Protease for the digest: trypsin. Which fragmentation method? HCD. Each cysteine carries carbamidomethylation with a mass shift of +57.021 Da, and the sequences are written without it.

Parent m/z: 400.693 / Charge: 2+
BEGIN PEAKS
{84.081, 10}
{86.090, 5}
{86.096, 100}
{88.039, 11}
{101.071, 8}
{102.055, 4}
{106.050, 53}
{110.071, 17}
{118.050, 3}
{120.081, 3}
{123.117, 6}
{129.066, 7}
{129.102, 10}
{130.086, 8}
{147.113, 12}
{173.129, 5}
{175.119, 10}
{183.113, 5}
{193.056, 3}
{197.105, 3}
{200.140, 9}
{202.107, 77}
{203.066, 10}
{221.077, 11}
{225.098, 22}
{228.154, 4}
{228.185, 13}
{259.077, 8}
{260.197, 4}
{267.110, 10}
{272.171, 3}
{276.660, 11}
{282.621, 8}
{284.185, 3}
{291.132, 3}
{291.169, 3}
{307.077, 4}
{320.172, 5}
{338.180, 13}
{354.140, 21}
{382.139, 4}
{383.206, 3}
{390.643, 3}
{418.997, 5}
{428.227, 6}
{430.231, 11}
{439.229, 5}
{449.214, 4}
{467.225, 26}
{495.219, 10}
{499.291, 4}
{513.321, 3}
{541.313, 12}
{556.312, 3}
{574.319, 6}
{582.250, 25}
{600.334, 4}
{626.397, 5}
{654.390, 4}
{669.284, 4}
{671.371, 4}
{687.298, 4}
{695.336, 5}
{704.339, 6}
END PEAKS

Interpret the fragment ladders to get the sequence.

Taking the precursor at m/z 400.693 with its charge of 2+, we get a neutral mass of 799.371 Da.

Reading from the C-terminal end, the y series starts at water plus a proton (19.018):
y1 106.050: +87.032 = S
y2 221.077: +115.027 = D
y ion 687.298: +466.221 = a gap, left open
Whole peptide (MH+) minus the last y ion: 113.08 = L/I

Beginning at a proton (1.007), read the b ions from the N-terminus:
b ion 338.180: +337.173 = a gap, left open
b ion 467.225: +129.045 = E
b ion 695.336: +228.111 = possibly D + L/I, or E + V, or M + P (order not shown)
MH+ less water exceeds the last b ion by 87.03, corresponding to S

Joining the ladders at b 338.180 and y 687.298: 224.09 = possibly H + S (order not shown)
Joining the ladders at b 467.225 and y 221.077: 113.08 = L/I

That gives L[224.09]ELDS; these steps do not settle the rest. I and L are not distinguished.

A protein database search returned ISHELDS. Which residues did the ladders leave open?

224.09 = SH (calculated 224.091)
The whole peptide comes to 799.371 Da, against 799.371 measured.

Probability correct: 98%
What each peak is: 86.096 is immonium L/I; 106.050 is y1; 467.225 is b4; 582.250 is y5-H2O; 225.098 is internal SH; 354.140 is internal SHE; 110.071 is immonium H; 338.180 is b3; 88.039 is y1-H2O; 221.077 is y2; 495.219 is internal HELD; 203.066 is y2-H2O; 267.110 is internal HE; 320.172 is b3-H2O; 695.336 is b6; 173.129 is a2; 439.229 is a4; 183.113 is b2-H2O; 669.284 is y6-H2O; 102.055 is immonium E; 687.298 is y6; 449.214 is b4-H2O; 197.105 is internal SH-CO